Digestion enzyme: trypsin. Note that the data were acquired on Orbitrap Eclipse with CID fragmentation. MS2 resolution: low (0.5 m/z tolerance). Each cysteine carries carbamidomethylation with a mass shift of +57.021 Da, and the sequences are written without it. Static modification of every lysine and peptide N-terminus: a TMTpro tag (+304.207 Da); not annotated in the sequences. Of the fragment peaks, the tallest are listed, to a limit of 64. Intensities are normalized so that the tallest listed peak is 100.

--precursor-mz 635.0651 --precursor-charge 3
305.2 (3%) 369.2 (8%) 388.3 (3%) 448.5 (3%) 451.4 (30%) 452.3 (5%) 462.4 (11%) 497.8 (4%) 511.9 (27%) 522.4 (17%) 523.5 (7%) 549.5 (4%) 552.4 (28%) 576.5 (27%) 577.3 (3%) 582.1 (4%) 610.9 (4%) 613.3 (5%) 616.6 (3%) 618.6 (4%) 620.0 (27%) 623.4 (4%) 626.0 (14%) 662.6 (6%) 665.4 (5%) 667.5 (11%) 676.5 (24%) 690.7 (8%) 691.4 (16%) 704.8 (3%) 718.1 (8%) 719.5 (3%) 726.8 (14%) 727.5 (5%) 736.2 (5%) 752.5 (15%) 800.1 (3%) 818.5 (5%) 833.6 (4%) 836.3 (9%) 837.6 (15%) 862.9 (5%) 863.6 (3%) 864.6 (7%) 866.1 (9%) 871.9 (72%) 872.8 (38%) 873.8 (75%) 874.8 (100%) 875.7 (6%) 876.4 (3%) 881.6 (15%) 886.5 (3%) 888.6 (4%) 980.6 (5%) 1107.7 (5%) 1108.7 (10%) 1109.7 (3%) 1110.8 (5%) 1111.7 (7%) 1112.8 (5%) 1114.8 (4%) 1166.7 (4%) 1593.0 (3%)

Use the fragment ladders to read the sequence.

Precursor (3+) at m/z 635.0651: neutral mass 1902.173 Da.

We read the y series from the C-terminus, starting from water plus a proton (19.018):
y1 451.4: +432.4 = K(+304.21)
y2 552.4: +101.0 = T
y3 665.4: +113.0 = L/I
y4 752.5: +87.1 = S
y5 881.6: +129.1 = E
y6 980.6: +99.0 = V
y7 1166.7: +186.1 = W
The gap from the last y ion to the whole peptide (MH+) is 736.5, which corresponds to K(+304.21) with the terminal +304.21

With a calculated mass of 1902.176 Da, KWVESITK is the matched peptide. Note that the steps do not separate L from I.

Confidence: 99%
Peak identities: b1^2 369.2; y1 451.4; y1 iso1 452.3; b2^2 462.4; b3^2 511.9; y2 552.4; b4^2 576.5; b5-18^2 610.9; b5^2 620.0; y3 665.4; b6-18^2 667.5; b6^2 676.5; b7-18^2 718.1; b7^2 726.8; y4 752.5; y5-18 863.6; y5 881.6; y6 980.6; y7 1166.7